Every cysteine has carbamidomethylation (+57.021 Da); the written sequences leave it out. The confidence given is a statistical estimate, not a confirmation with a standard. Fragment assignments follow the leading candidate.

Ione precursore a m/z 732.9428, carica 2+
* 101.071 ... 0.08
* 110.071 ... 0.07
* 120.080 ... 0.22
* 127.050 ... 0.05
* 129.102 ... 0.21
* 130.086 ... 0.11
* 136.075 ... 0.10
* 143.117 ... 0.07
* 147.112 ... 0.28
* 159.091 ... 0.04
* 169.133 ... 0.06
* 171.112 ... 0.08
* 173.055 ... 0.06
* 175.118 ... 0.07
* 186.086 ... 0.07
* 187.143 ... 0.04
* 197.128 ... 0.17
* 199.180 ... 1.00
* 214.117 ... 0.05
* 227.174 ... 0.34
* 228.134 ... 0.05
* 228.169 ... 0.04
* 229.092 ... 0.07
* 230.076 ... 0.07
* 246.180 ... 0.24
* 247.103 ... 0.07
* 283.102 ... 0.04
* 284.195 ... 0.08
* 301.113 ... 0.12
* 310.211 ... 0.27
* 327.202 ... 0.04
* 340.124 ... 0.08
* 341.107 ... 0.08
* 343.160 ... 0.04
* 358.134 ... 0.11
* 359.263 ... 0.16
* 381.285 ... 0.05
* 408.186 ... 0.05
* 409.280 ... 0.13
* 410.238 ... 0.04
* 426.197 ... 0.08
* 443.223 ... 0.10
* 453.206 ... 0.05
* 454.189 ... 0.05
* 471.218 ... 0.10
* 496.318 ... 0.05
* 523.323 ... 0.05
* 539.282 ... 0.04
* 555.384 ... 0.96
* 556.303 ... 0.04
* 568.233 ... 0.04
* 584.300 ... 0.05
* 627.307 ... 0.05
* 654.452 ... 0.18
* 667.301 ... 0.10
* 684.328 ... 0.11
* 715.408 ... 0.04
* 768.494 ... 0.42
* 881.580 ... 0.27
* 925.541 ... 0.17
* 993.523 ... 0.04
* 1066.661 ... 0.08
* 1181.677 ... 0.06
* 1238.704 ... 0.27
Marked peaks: 147.112 = y1, 246.180 = y2, 359.263 = y3, 555.384 = y5, 654.452 = y6, 768.494 = y7, 881.580 = y8, 1066.661 = y10, 1181.677 = y11, 1238.704 = y12, 227.174 = b2, 284.195 = b3, 584.300 = b6, 129.102 = y1-H2O, 130.086 = y1-NH3, 228.169 = y2-H2O, 199.180 = a2, 556.303 = a6, 143.117 = internal LG-CO, 169.133 = internal VP-CO, 171.112 = internal LG, 173.055 = internal GN[+0.9840], 186.086 = internal GQ, 197.128 = internal VP, 214.117 = internal NV, 228.134 = internal IN, 230.076 = internal GN[+0.9840]G, 301.113 = internal N[+0.9840]GQ, 310.211 = internal PVI, 327.202 = internal INV, 343.160 = internal LGN[+0.9840]G, 358.134 = internal GN[+0.9840]GQ, 409.280 = internal VPVI, 410.238 = internal NVPV, 101.071 = immonium Q
Likeliest peptide: LLGN[+0.9840]GQINVPVIVK 99%
Modified residues: deamidation on N4
Elemental formula: C67H117N17O19
Calculated monoisotopic mass: 1463.8712 Da
Error: -0.1 ppm
Intensity explained: 75%
Bond coverage: 10 of 13
Species: Phaeodactylum tricornutum
Observed mass: 1463.871 Da
Order not fixed by the main ion series: G5-Q6, P10-V11

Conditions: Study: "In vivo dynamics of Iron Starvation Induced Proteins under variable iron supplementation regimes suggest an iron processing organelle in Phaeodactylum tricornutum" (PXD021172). Source species: Phaeodactylum tricornutum. Conditions of this sample: material: cells. Proteins were digested with trypsin. Source instrument: Q Exactive Plus.